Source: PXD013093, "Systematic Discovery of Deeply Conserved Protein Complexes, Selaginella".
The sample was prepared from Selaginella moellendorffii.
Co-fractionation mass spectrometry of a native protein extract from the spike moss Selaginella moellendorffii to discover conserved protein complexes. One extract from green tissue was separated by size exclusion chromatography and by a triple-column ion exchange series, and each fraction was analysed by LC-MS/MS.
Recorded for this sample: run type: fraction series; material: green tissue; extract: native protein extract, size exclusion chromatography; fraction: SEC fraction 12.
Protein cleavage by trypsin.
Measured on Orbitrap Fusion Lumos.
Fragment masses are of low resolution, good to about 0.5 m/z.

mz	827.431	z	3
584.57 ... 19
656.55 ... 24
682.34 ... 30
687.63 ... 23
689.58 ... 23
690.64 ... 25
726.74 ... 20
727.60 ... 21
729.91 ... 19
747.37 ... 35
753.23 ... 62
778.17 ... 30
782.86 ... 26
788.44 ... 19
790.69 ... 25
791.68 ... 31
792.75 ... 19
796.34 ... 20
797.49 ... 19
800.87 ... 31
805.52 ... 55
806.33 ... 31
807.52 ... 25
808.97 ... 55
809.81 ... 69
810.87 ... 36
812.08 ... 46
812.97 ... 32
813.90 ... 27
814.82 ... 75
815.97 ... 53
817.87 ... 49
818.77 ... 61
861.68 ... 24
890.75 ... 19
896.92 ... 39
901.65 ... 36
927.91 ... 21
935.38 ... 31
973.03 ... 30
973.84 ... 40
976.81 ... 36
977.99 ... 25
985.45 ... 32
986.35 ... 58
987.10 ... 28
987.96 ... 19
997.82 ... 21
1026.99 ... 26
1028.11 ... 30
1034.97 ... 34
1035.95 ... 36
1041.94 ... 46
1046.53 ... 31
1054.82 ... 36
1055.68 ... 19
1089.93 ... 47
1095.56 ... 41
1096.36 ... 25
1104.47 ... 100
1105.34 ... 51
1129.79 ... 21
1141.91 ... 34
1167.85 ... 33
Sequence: VVSLHGDRPDESVLWTLSADVGK
Confidence: 90%
Formula: C109H174N30O36
Cleavages seen: 7 of 22
Neutral mass: 2479.271 Da
Residues the ladder does not order: S3-L4, G6-R8, P9-L14, W15-T16, L17-G22
Fragment ions:
808.97,y15²⁺
973.03,y18²⁺ +GDR
1041.94,y19²⁺ +H
1141.91,y21²⁺ +SL
753.23,b14²⁺
896.92,b16²⁺ +WT
1167.85,b22²⁺